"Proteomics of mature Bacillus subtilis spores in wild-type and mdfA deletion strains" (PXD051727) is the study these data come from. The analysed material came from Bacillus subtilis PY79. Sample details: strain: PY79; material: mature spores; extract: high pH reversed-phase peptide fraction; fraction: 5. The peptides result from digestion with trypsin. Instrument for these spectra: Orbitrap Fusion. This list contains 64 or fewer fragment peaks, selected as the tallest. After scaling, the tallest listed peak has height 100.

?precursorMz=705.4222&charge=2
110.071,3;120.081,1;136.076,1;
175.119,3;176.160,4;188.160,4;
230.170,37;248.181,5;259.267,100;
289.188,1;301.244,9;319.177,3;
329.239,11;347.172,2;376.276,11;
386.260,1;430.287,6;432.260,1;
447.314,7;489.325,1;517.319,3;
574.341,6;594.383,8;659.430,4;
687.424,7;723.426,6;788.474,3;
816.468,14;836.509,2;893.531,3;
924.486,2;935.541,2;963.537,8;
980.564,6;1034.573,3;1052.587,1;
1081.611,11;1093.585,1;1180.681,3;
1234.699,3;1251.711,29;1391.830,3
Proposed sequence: (+229.16)-VTSGLEFAK(+229.16) (99%)
PTMs: a TMT 6/10/11-plex tag on the N-terminus and a TMT 6/10/11-plex tag on K9 | Molecular formula: C59[13C]8H110N12[15N]2O18 | Error: -2.3 ppm | Intensity explained: 50% | From protein: Peptidyl-prolyl cis-trans isomerase B (ppiB, P35137) | Organism: Bacillus subtilis | Order taken from the database: none
What each peak is:
110.071,3 [?];120.081,1 [imm(F)];136.076,1 [?];
175.119,3 [?];176.160,4 [?];188.160,4 [?];
230.170,37 [tag ion];248.181,5 [?];259.267,100 [?];
289.188,1 [?];301.244,9 [a1];319.177,3 [?];
329.239,11 [b1];347.172,2 [?];376.276,11 [y1];
386.260,1 [?];430.287,6 [b2];432.260,1 [?];
447.314,7 [y2];489.325,1 [a3];517.319,3 [b3];
574.341,6 [b4];594.383,8 [y3];659.430,4 [a5];
687.424,7 [b5];723.426,6 [y4];788.474,3 [a6];
816.468,14 [b6];836.509,2 [y5];893.531,3 [y6];
924.486,2 [?];935.541,2 [a7];963.537,8 [b7];
980.564,6 [y7];1034.573,3 [b8];1052.587,1 [?];
1081.611,11 [y8];1093.585,1 [?];1180.681,3 [?];
1234.699,3 [?];1251.711,29 [?];1391.830,3 [?]